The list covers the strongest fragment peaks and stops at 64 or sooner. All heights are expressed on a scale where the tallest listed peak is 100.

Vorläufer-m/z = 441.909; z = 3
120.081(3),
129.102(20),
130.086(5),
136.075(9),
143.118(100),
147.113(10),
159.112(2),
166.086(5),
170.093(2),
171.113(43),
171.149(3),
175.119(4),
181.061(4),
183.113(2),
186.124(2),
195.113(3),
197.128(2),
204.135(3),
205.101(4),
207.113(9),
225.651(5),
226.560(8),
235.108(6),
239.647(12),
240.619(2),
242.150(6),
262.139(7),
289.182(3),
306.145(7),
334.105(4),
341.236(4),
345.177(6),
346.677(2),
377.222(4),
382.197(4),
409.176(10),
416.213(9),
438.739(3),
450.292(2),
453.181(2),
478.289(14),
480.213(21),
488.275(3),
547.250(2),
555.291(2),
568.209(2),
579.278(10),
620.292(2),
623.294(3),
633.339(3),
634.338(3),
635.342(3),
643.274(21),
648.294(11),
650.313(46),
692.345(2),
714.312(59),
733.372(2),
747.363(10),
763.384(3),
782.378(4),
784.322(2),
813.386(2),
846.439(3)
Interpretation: RALHVVTENER, fairly confident
PTMs: none
Cleavages seen: 6 of 10
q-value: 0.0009
Protein match: Galactokinase (Ferpe_0844, H9UBR7)
Protein positions: 239-249
Neutral mass: 1322.705 Da
Assignments: 175.119 -> y1 | 547.250 -> y4 | 648.294 -> y5 | 747.363 -> y6 | 846.439 -> y7 | 341.236 -> b3 | 478.289 -> b4 | 239.647 -> b4++ | 289.182 -> b5++ | 450.292 -> a4
Probable co-eluting peptide: AVAYAM(+15.99)DK, charge 2, m/z 442.71; its peaks: 147.113 -> y1 | 171.113 -> b2 | 242.150 -> b3 | 262.139 -> y2 | 409.176 -> y3 | 480.213 -> y4 | 643.274 -> y5 | 714.312 -> y6 | 813.386 -> y7

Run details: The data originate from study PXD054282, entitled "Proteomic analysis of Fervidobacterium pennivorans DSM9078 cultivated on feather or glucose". The sample comes from Fervidobacterium pennivorans DSM 9078. Sample conditions: strain: DSM 9078; genome: CP003260. Protein cleavage by trypsin. Source instrument: Orbitrap Exploris 480.